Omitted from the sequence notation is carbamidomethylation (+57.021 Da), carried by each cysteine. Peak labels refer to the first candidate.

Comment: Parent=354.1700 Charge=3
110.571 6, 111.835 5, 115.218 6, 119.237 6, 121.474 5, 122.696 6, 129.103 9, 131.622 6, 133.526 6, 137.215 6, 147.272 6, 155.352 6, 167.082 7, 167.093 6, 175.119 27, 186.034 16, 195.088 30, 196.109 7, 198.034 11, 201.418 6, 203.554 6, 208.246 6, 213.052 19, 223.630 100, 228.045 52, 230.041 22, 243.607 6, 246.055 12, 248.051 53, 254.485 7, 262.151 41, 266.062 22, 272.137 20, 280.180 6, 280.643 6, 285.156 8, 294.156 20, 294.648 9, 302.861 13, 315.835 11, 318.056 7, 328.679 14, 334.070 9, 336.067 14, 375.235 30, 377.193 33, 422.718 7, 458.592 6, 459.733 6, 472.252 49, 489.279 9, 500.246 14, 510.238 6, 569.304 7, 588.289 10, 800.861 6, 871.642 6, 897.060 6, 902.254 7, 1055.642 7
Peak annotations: y1 +R 175.12, y2 +S 262.15, y3 +L 375.24, y4 +N 489.28, b2 +GH 195.09, b3 +V 294.16, y4-17 472.25, y5-17 569.30, y5-17^2+ 285.16, b4-98 377.19, b6-98 588.29, b6-98^2+ 294.65, a2 167.09
Shortlist:
#1 GHVT[Phospho]PNLSR | very strong
Chemical formula: C41H70N15O16P
Error: +1.8 ppm
Matched intensity: 32%
Cleavages seen: 6 of 8
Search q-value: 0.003
Neutral mass: 1059.488 Da
Residues whose order the peaks leave open: G1-H2, T4-P5

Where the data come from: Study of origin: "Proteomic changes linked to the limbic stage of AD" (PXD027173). Sample organism: Homo sapiens. Sample details: material: brain tissue, entorhinal cortex; clinical group: Alzheimer's disease (Braak stage III-IV); extract: Fe(III)-IMAC phosphopeptide enrichment. Enzyme: trypsin. Data were collected with HCD fragmentation on Q Exactive HF.